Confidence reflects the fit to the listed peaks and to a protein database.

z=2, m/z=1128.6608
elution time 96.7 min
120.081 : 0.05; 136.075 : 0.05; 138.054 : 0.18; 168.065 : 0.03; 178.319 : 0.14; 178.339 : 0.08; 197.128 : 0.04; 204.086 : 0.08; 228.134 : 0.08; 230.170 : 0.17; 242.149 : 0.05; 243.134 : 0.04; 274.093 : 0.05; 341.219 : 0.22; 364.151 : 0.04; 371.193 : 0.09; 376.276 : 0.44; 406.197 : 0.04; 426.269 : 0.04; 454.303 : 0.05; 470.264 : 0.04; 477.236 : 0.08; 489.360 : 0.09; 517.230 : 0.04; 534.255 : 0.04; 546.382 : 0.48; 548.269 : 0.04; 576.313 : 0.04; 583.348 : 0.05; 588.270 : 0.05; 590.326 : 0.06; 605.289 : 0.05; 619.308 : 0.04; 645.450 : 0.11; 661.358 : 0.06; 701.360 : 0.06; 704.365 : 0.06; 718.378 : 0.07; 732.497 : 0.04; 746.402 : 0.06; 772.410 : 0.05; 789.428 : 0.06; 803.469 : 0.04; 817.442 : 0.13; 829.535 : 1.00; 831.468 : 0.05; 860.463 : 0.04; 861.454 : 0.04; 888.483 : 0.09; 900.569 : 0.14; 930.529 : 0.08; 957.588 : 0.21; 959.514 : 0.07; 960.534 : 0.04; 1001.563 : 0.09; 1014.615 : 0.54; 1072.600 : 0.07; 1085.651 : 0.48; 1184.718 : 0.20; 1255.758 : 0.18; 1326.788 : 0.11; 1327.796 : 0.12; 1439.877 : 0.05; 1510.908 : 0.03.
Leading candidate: LVQIEYALAAVAGGAPSVGIK[TMT6plex] - confident
Calculated monoisotopic mass: 2255.3092 Da | Precursor mass error: -1.0 ppm | Explained intensity: 76% | Bonds covered: 17 of 20 | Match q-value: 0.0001 | From protein: Proteasome subunit alpha type-2 (PSMA2, P25787) | Residues: 19-39 | Order not fixed by the main ion series: L1-Q3, P16-S17
Assignments: 136.08 (Imm-Y); 228.13 (VQ internal); 230.17 (cleaved tag); 242.15 (QI internal); 243.13 (IE internal); 341.22 (b3); 364.15 (EYA internal); 371.19 (QIE internal); 376.28 (y1); 406.20 (IEY internal); 454.30 (b4); 470.26 (VQIE internal); 477.24 (IEYA internal); 489.36 (y2); 534.26 (QIEY internal); 546.38 (y3); 583.35 (b5); 645.45 (y4); 746.40 (b6); 817.44 (b7); 829.54 (y6); 900.57 (y7); 930.53 (b8); 957.59 (y8); 1001.56 (b9); 1014.62 (y9); 1072.60 (b10); 1085.65 (y10); 1184.72 (y11); 1255.76 (y12); 1326.79 (y13); 1327.80 (y13 iso1); 1439.88 (y14); 1510.91 (y15)

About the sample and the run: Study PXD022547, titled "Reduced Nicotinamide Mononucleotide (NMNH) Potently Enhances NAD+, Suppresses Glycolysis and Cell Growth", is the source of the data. This sample is of Homo sapiens origin. The sample: material: cultured cells. The digesting enzyme was trypsin. Instrument and fragmentation method: Orbitrap Fusion Lumos, HCD.